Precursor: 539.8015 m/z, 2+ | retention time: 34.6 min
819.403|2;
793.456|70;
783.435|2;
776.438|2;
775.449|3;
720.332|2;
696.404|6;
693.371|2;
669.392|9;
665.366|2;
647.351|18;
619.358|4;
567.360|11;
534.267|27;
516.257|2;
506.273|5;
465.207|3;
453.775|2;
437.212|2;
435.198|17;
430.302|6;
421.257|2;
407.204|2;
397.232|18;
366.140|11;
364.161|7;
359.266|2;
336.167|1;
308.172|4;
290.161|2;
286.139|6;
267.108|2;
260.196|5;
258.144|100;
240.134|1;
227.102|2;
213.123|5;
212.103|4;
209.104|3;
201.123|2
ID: (cam)-DLPEHAVLK
ID confidence: 0.55
Could also be: D(cam)LPEHAVLK (0.30)
The site of the modification is ambiguous.
From protein: Heterogeneous nuclear ribonucleoprotein U (HNRNPU, Q00839) | Protein positions: 627-635 | Measured neutral mass: 1077.588 Da
Fragment annotation, taking the likeliest candidate:
819.403|2 = b7;
793.456|70 = y7;
783.435|2 = unassigned;
776.438|2 = unassigned;
775.449|3 = y7-H2O;
720.332|2 = b6;
696.404|6 = y6;
693.371|2 = unassigned;
669.392|9 = unassigned;
665.366|2 = unassigned;
647.351|18 = internal PEHAVL;
619.358|4 = unassigned;
567.360|11 = y5;
534.267|27 = internal PEHAV;
516.257|2 = unassigned;
506.273|5 = unassigned;
465.207|3 = unassigned;
453.775|2 = y8^2;
437.212|2 = internal EHAV;
435.198|17 = internal PEHA;
430.302|6 = y4;
421.257|2 = internal HAVL;
407.204|2 = unassigned;
397.232|18 = y7^2;
366.140|11 = unassigned;
364.161|7 = internal PEH;
359.266|2 = y3;
336.167|1 = unassigned;
308.172|4 = internal HAV;
290.161|2 = unassigned;
286.139|6 = b2;
267.108|2 = internal EH;
260.196|5 = y2;
258.144|100 = a2;
240.134|1 = unassigned;
227.102|2 = internal PE;
213.123|5 = unassigned;
212.103|4 = unassigned;
209.104|3 = internal HA;
201.123|2 = unassigned

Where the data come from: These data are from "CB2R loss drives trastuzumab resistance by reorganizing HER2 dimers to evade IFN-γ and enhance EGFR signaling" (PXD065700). The sample was prepared from Homo sapiens. Recorded for this sample: strain: HEK293T; material: cells; genotype: wild type. Enzymatic digestion was performed using trypsin. Spectra were acquired by HCD fragmentation; the instrument was Q Exactive.